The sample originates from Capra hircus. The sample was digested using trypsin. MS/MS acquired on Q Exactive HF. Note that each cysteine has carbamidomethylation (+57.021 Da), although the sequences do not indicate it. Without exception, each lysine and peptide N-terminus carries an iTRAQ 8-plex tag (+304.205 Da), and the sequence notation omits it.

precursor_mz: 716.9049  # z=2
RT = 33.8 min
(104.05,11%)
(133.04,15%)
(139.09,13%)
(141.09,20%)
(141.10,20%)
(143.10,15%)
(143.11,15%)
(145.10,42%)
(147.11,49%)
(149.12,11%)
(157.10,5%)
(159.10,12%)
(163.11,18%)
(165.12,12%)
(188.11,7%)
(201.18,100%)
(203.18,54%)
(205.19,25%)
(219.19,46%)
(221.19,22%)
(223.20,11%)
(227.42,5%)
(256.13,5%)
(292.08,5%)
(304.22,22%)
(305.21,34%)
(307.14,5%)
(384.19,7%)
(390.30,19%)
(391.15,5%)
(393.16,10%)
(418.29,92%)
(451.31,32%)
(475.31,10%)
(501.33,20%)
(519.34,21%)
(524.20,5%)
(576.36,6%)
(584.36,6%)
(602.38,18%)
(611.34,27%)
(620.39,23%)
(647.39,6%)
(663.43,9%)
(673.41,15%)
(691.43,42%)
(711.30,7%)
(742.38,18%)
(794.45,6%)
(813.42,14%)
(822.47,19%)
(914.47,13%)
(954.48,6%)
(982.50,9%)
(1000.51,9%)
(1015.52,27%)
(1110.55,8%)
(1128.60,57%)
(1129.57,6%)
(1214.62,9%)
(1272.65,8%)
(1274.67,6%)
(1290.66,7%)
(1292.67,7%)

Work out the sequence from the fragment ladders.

Precursor: m/z 716.9049; charge: 2+; neutral mass: 1431.795 Da.

For the y series, read from the C-terminus and start from water plus a proton (19.018):
y1 451.31: +432.29 = K(+304.21)
y2 611.34: +160.03 = C(+57.02)
y3 742.38: +131.04 = M
y4 813.42: +71.04 = A
y5 914.47: +101.05 = T
y6 1015.52: +101.05 = T
Beyond the last y ion, up to the whole peptide (MH+): 417.28 = L/I with the terminal +304.21

Take a proton (1.007) as the start and read the b series from the N-terminus:
b1 418.29: +417.28 = L/I with the terminal +304.21
b2 519.34: +101.05 = T
b3 620.39: +101.05 = T
b4 691.43: +71.04 = A
b5 822.47: +131.04 = M
b6 982.50: +160.03 = C(+57.02)
Spacing between the final b ion and MH+ minus water: 432.29 = K(+304.21)

Peptide matched to the spectrum: LTTAMCK, computed mass 1431.804 Da. The masses do not tell L from I, so that choice is not read from the ladders.

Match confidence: confident
Peak annotations: 104.05 (imm. M); 133.04 (imm. C(cam)); 305.21 (whole tag); 390.30 (a1); 418.29 (b1); 451.31 (y1); 501.33 (b2-H2O); 519.34 (b2); 602.38 (b3-H2O); 611.34 (y2); 620.39 (b3); 663.43 (a4); 673.41 (b4-H2O); 691.43 (b4); 742.38 (y3); 813.42 (y4); 822.47 (b5); 914.47 (y5); 982.50 (b6); 1015.52 (y6)